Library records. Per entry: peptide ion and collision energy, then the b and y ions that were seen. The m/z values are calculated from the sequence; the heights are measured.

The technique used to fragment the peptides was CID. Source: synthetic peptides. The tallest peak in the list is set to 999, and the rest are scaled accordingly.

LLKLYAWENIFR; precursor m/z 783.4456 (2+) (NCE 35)
> (227.175,5) b2
> (322.187,53) y2
> (355.270,59) b3
> (435.271,24) y3
> (468.240,338) y7^2
> (468.354,338) b4
> (509.292,7) b8^2
> (549.314,158) y4
> (566.313,2) b9^2
> (606.314,4) y9^2
> (631.418,191) b5
> (670.362,839) y10^2
> (678.357,187) y5
> (696.390,2) b11^2
> (702.455,214) b6
> (726.904,85) y11^2
> (864.436,488) y6
> (888.534,86) b7
> (935.473,601) y7
> (1017.577,77) b8
> (1098.537,999) y8
> (1131.620,18) b9
> (1211.621,493) y9
> (1244.704,53) b10
> (1339.716,56) y10
> (1391.772,35) b11
> (1452.800,1) y11

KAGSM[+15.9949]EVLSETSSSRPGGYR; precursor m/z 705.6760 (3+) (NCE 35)
> (198.106,1) y3^2
> (200.139,12) b2
> (246.118,3) b5^2
> (257.161,3) b3
> (275.143,12) y5^2
> (338.182,9) y2
> (344.193,32) b4
> (353.193,3) y6^2
> (360.173,10) b7^2
> (395.204,16) y3
> (452.225,20) y4
> (460.231,7) b9^2
> (483.741,21) y9^2
> (491.228,22) b5
> (524.753,3) b10^2
> (534.265,284) y10^2
> (549.278,90) y5
> (575.276,24) b11^2
> (620.271,46) b6
> (642.302,230) y12^2
> (662.308,84) b13^2
> (698.844,170) y13^2
> (705.824,1) b14^2
> (719.339,9) b7
> (748.379,171) y14^2
> (783.875,74) b15^2
> (792.411,11) y7
> (812.900,207) y15^2
> (832.401,37) b16^2
> (832.423,37) b8
> (879.443,5) y8
> (886.418,133) y16^2
> (889.423,50) b18^2
> (919.455,17) b9
> (929.934,81) y17^2
> (958.444,639) y18^2
> (966.475,62) y9
> (970.955,66) b19^2
> (993.963,999) y19^2
> (1048.498,57) b10
> (1067.523,28) y10
> (1149.546,21) b11
> (1196.565,4) y11
> (1236.578,9) b12
> (1323.610,4) b13
> (1410.642,2) b14
> (1566.743,1) b15

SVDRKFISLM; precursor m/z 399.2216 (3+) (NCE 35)
> (150.058,144) y1
> (187.108,42) b2
> (263.142,22) y2
> (293.669,9) b5^2
> (302.135,22) b3
> (350.174,37) y3
> (367.203,69) b6^2
> (423.745,52) b7^2
> (458.236,10) b4
> (463.258,5) y4
> (467.261,54) b8^2
> (505.279,124) y8^2
> (523.803,999) b9^2
> (586.331,4) b5
> (610.327,1) y5
> (846.483,3) b7
> (933.515,1) b8

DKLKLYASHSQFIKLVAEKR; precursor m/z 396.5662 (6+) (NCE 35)
> (144.757,4) y3^3
> (152.111,53) y2^2
> (162.441,10) b4^3
> (175.119,206) y1
> (179.110,7) b3^2
> (200.136,23) b5^3
> (201.459,45) y5^3
> (239.154,169) y6^3
> (243.158,159) b4^2
> (244.129,155) b2
> (252.150,194) y4^2
> (278.169,41) b7^3
> (299.700,453) b5^2
> (301.685,260) y5^2
> (303.214,459) y2
> (307.180,8) b8^3
> (319.547,41) y8^3
> (352.866,434) b9^3
> (357.213,347) b3
> (358.227,762) y6^2
> (368.569,397) y9^3
> (381.231,208) b6^2
> (381.877,471) b10^3
> (411.256,122) y10^3
> (416.750,91) b7^2
> (422.274,857) y7^2
> (424.563,265) b11^3
> (432.257,316) y3
> (460.266,92) b8^2
> (473.586,775) b12^3
> (478.816,238) y8^2
> (485.308,460) b4
> (485.953,695) y12^3
> (503.294,633) y4
> (511.280,104) b13^3
> (514.963,428) y13^3
> (528.795,112) b9^2
> (538.642,999) y14^3
> (552.350,623) y9^2
> (572.311,47) b10^2
> (592.997,505) y15^3
> (598.392,25) b5
> (602.362,222) y5
> (616.380,34) y10^2
> (630.691,50) y16^3
> (636.341,143) b11^2
> (648.375,15) b17^3
> (659.896,90) y11^2
> (709.875,195) b12^2
> (711.084,68) y18^3
> (715.446,132) y6
> (728.425,64) y12^2
> (734.088,7) b19^3
> (753.783,18) y19^3
> (761.456,4) b6
> (766.417,124) b13^2
> (807.460,13) y14^2
> (830.464,13) b14^2
> (832.493,5) b7
> (843.541,15) y7
> (887.007,4) b15^2
> (919.525,1) b8
> (936.541,3) b16^2

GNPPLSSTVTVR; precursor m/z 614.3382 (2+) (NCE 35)
> (175.119,1) y1
> (269.124,7) b3
> (274.187,2) y2
> (366.177,3) b4
> (375.211,14) y7^2
> (375.235,14) y3
> (474.303,4) y4
> (479.261,7) b5
> (480.280,2) y9^2
> (528.806,999) y10^2
> (566.293,5) b6
> (575.351,7) y5
> (585.828,5) y11^2
> (653.325,2) b7
> (662.383,15) y6
> (749.415,16) y7
> (754.373,1) b8
> (853.441,9) b9
> (862.499,6) y8
> (954.489,2) b10
> (959.552,41) y9
> (1053.557,10) b11
> (1056.605,14) y10

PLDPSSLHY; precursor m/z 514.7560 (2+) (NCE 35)
> (182.081,176) y1
> (211.144,230) b2
> (319.140,112) y2
> (326.171,717) b3
> (352.174,24) y6^2
> (424.219,578) b8^2
> (432.224,16) y3
> (466.230,2) y8^2
> (519.256,2) y4
> (597.288,14) b6
> (606.288,34) y5
> (703.341,999) y6
> (710.372,163) b7
> (818.368,879) y7
> (847.431,231) b8
> (931.452,113) y8

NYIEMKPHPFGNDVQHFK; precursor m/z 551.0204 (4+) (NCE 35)
> (187.104,13) y4^3
> (216.124,25) y3^2
> (220.127,3) y5^3
> (258.470,12) y6^3
> (278.114,138) b2
> (280.153,21) y4^2
> (294.181,58) y2
> (296.484,11) y7^3
> (315.491,6) y8^3
> (329.687,274) y5^2
> (338.501,12) b8^3
> (364.514,15) y9^3
> (387.201,61) y6^2
> (391.198,170) b3
> (396.865,171) y10^3
> (419.874,12) b10^3
> (431.240,96) y3
> (442.551,20) y11^3
> (474.902,101) y12^3
> (476.896,31) b12^3
> (507.247,73) b8^2
> (515.238,75) b13^3
> (517.600,105) y13^3
> (520.240,57) b4
> (548.261,2) b14^3
> (555.774,9) b9^2
> (559.299,165) y4
> (561.280,136) y14^3
> (594.793,352) y10^2
> (604.295,351) y15^3
> (629.308,23) b10^2
> (636.633,149) b16^3
> (651.281,35) b5
> (657.819,18) b11^2
> (658.367,74) y5
> (685.656,108) b17^3
> (696.344,220) y17^3
> (711.849,999) y12^2
> (714.840,56) b12^2
> (772.354,794) b13^2
> (773.394,331) y6
> (775.897,48) y13^2
> (779.376,9) b6
> (821.888,53) b14^2
> (841.417,131) y14^2
> (876.428,12) b7
> (885.917,43) b15^2
> (887.437,21) y7
> (944.458,32) y8
> (954.446,6) b16^2
> (962.480,3) y16^2
> (1013.487,22) b8
> (1091.527,8) y9
> (1770.827,3) b15

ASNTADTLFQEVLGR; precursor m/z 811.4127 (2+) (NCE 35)
> (232.140,98) y2
> (273.119,9) b3
> (345.224,303) y3
> (374.167,59) b4
> (444.293,202) y4
> (445.204,118) b5
> (481.277,6) y8^2
> (531.801,4) y9^2
> (560.231,92) b6
> (573.336,304) y5
> (589.314,3) y10^2
> (661.279,111) b7
> (675.357,30) y12^2
> (701.394,389) y6
> (732.378,90) y13^2
> (774.363,265) b8
> (775.894,49) y14^2
> (848.462,999) y7
> (921.431,149) b9
> (961.547,346) y8
> (1049.490,113) b10
> (1062.594,393) y9
> (1177.621,722) y10
> (1178.532,415) b11
> (1248.658,254) y11
> (1277.601,299) b12
> (1349.706,75) y12
> (1390.685,506) b13
> (1447.706,48) b14
> (1463.749,4) y13

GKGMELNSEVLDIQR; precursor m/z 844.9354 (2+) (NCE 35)
> (243.145,4) b3
> (303.178,66) y2
> (374.186,46) b4
> (409.197,33) b8^2
> (416.262,558) y3
> (480.261,6) y8^2
> (503.228,96) b5
> (523.253,24) b10^2
> (531.289,484) y4
> (616.312,324) b6
> (637.308,32) b12^2
> (644.373,481) y5
> (658.346,51) y11^2
> (730.355,223) b7
> (743.441,504) y6
> (752.377,97) y13^2
> (757.880,40) b14^2
> (816.425,149) y14^2
> (817.387,319) b8
> (872.484,279) y7
> (946.430,204) b9
> (959.516,656) y8
> (1045.498,273) b10
> (1073.559,999) y9
> (1158.582,343) b11
> (1186.643,737) y10
> (1273.609,699) b12
> (1315.685,353) y11
> (1386.693,147) b13
> (1446.726,105) y12
> (1503.747,337) y13
> (1514.752,143) b14

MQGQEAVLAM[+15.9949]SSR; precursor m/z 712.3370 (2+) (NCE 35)
> (260.106,121) b2
> (262.151,33) y2
> (317.128,21) b3
> (349.183,123) y3
> (390.208,2) y7^2
> (445.186,94) b4
> (490.247,23) y9^2
> (496.218,215) y4
> (567.255,520) y5
> (574.229,110) b5
> (645.266,125) b6
> (646.817,81) y12^2
> (680.340,999) y6
> (744.334,252) b7
> (779.408,347) y7
> (850.445,300) y8
> (857.419,183) b8
> (928.456,118) b9
> (979.488,248) y9
> (1075.491,100) b10
> (1107.546,56) y10
> (1162.523,37) b11
> (1164.568,402) y11
> (1249.555,15) b12
> (1292.626,6) y12

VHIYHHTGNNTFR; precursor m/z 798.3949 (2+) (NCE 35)
> (237.135,241) b2
> (322.187,24) y2
> (350.219,489) b3
> (394.204,10) b6^2
> (423.235,37) y3
> (473.728,16) y8^2
> (513.282,162) b4
> (530.260,10) b9^2
> (537.278,95) y4
> (542.258,91) y9^2
> (587.281,5) b10^2
> (623.789,143) y10^2
> (637.805,14) b11^2
> (650.341,440) b5
> (651.321,184) y5
> (680.331,651) y11^2
> (708.342,358) y6
> (711.339,36) b12^2
> (748.861,270) y12^2
> (787.400,282) b6
> (809.390,481) y7
> (888.448,145) b7
> (945.469,23) b8
> (946.449,999) y8
> (1059.512,86) b9
> (1083.508,895) y9
> (1173.555,46) b10
> (1246.571,581) y10
> (1359.655,216) y11
> (1421.671,54) b12

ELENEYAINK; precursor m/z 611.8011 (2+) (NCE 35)
> (243.134,129) b2
> (261.156,892) y2
> (369.195,2) y6^2
> (372.177,45) b3
> (374.240,612) y3
> (426.217,37) y7^2
> (445.277,999) y4
> (486.219,31) b4
> (490.738,201) y8^2
> (547.280,39) y9^2
> (608.340,7) y5
> (615.262,2) b5
> (737.383,373) y6
> (778.325,85) b6
> (849.362,87) b7
> (851.426,610) y7
> (962.447,225) b8
> (980.468,404) y8
> (1076.490,50) b9
> (1093.552,3) y9

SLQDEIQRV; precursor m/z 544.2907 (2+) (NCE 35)
> (201.123,76) b2
> (258.169,3) y4^2
> (274.187,336) y2
> (322.690,2) y5^2
> (329.182,73) b3
> (380.203,3) y6^2
> (402.246,405) y3
> (444.209,985) b4
> (444.233,985) y7^2
> (485.751,999) b8^2
> (500.775,33) y8^2
> (515.330,262) y4
> (573.251,119) b5
> (644.373,122) y5
> (686.336,202) b6
> (759.400,430) y6
> (814.394,152) b7
> (887.458,257) y7
> (970.495,22) b8
> (1000.542,1) y8

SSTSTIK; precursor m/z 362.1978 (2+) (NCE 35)
> (147.113,210) y1
> (175.071,434) b2
> (260.197,27) y2
> (275.166,26) y5^2
> (276.119,16) b3
> (448.277,114) y4
> (464.199,13) b5
> (549.324,999) y5
> (577.283,27) b6
> (636.356,46) y6